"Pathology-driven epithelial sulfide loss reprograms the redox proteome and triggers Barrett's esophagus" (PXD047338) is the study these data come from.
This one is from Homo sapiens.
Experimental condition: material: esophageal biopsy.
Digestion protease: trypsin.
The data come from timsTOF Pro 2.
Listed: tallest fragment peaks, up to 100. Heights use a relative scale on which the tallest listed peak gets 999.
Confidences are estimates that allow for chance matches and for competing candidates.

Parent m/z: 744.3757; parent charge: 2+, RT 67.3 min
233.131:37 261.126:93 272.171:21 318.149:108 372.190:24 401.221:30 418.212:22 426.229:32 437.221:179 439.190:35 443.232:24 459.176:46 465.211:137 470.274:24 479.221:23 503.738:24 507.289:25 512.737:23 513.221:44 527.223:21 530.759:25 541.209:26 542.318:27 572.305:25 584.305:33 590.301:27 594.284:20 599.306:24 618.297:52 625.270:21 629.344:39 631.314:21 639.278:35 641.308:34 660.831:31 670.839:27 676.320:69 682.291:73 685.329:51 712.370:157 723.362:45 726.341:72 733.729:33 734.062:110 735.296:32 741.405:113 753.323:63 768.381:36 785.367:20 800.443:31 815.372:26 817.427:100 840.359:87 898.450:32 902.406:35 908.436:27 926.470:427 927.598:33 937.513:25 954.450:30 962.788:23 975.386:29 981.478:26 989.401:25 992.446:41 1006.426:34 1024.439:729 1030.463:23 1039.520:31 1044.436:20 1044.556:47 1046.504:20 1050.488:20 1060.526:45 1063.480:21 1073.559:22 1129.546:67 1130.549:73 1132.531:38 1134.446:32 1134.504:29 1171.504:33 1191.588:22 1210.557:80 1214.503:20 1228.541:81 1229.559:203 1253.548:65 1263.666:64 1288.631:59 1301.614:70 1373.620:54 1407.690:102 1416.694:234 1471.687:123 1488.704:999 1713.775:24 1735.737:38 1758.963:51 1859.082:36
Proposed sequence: APQM[Oxidation]NINIATWGR
Probability: 90%
Mods: oxidation on M4
Formula: C64H102N20O19S
Calculated monoisotopic mass: 1486.7351 Da
Precursor mass error: +1.2 ppm
Matched intensity: 11%
Protein: Serine/threonine-protein kinase N2 (PKN2, Q16513)
Protein positions: 507-519
Species: Homo sapiens
Precursor neutral mass: 1486.737 Da
Order not shown by the fragments: P2-Q3, N5-I6, A9-T10, W11-R13
Peak labels: 418.212 (y3), 541.209 (b5-NH3), 590.301 (y5), 712.370 (p-CH4SO^2), 785.367 (b7), 817.427 (y7), 898.450 (b8), 1044.556 (y9), 1191.588 (y10), 1301.614 (y11-H2O), 1416.694 (y12)